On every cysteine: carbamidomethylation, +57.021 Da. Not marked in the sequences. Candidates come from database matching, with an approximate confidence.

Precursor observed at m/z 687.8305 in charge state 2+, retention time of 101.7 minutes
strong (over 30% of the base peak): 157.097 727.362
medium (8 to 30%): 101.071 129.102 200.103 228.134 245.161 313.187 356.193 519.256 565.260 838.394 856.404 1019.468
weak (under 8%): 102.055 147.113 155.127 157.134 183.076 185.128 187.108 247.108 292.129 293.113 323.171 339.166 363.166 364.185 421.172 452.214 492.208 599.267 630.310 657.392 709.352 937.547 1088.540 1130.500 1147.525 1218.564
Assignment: (carb)-LAQYEPPQEEK - confident, 99%
Error: +0.1 ppm
Bond coverage: 7 of 10
Protein: c-Myc-binding protein (MYCBP, Q99417)
Organism: Homo sapiens
Measured neutral mass: 1373.646 Da
Peak identities: [(101.071, "immonium Q"), (102.055, "immonium E"), (129.102, "a1"), (147.113, "y1"), (157.097, "b1"), (200.103, "internal AQ"), (228.134, "b2"), (292.129, "internal QY"), (293.113, "internal YE"), (323.171, "internal PPQ"), (339.166, "b3-17"), (356.193, "b3"), (363.166, "internal AQY"), (364.185, "y6^2"), (421.172, "internal QYE"), (452.214, "internal EPPQ"), (492.208, "internal AQYE"), (519.256, "b4"), (565.260, "y9-18^2"), (630.310, "y5"), (709.352, "y6-18"), (727.362, "y6"), (838.394, "y7-18"), (856.404, "y7"), (1019.468, "y8"), (1130.500, "y9-17"), (1147.525, "y9"), (1218.564, "y10")]

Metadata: Sample species: Homo sapiens. The sample: material: cells; strain: 143B.TK- and its rho0 derivative (mixed); method: SILAC labelling, Q Exactive; silac mix: rho0 cells versus parental 143B.TK- cells. The peptides result from digestion with trypsin. Acquired with HCD fragmentation.